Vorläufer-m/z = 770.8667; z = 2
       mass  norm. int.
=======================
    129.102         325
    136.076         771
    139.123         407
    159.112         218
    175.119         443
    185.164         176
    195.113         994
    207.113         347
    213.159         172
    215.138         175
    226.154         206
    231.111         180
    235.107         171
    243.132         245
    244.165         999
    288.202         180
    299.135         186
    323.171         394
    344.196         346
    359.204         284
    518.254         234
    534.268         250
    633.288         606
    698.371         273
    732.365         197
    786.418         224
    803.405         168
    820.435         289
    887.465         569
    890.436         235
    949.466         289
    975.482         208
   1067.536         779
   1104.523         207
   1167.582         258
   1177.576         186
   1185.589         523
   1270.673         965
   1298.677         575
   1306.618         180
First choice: AYEDLEFQQLER
Confidence in the match: 90%
Mods: none | Molecular formula: C68H101N17O24 | Theoretical neutral mass: 1539.7205 Da | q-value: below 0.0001 | Order not shown by the fragments: A1-Y2, D4-L5, F7-E11
Assigned peaks: 136.08 immonium Y, 175.12 y1, 207.11 a2, 235.11 b2, 803.41 y6-17, 820.44 y6, 949.47 y7, 1177.58 y9, 1306.62 y10

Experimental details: Protease for the digest: trypsin. The instrument in this experiment was Orbitrap Fusion Lumos; ions were fragmented by HCD.